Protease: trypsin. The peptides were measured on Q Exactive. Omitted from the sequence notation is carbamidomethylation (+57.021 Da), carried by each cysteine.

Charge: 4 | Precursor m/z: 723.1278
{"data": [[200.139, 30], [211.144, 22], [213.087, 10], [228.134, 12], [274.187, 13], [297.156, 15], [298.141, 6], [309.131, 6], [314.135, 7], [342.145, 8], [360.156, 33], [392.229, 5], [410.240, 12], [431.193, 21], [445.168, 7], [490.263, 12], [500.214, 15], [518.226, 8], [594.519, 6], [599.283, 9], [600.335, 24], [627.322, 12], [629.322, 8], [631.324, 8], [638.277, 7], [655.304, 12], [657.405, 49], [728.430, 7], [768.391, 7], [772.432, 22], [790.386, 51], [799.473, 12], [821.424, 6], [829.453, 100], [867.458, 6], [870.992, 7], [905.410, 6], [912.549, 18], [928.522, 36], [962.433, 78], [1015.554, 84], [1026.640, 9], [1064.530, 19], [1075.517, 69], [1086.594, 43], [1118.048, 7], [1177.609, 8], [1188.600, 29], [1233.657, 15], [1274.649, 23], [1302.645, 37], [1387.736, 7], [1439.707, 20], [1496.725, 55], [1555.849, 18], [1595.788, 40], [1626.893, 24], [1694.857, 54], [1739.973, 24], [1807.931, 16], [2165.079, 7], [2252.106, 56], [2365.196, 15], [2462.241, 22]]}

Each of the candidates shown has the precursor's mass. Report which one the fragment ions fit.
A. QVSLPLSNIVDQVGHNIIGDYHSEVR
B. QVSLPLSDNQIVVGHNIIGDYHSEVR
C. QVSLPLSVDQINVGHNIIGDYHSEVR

QVSLPLSDNQIVVGHNIIGDYHSEVR, listed as B.

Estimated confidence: confident, 99%
Fragment matches:
mz,ion
200.139,a2
211.144,LP internal
228.134,b2
274.187,y2
297.156,b3-H2O
298.141,b3-NH3
309.131,GHN internal
410.240,b4-H2O
445.168,SDNQ internal
490.263,y4
627.322,y5
655.304,PLSDNQ internal
790.386,y6
821.424,y22³⁺
905.410,y7
962.433,y8
1064.530,b10-H2O
1075.517,y9
1118.048,y20-NH3²⁺
1188.600,y10
1302.645,y11
1439.707,y12
1496.725,y13
1595.788,y14
1694.857,y15
1807.931,y16
2165.079,y19
2252.106,y20
2365.196,y21
2462.241,y22
Likely also present: DPFASVGDGVVLNR (2+, m/z 723.37): b2 213.087, b3 360.156, b4 431.193, b5 518.226, y6 657.405, y7 772.432, y8 829.453, y9 928.522, y10 1015.554, y11 1086.594, y12 1233.657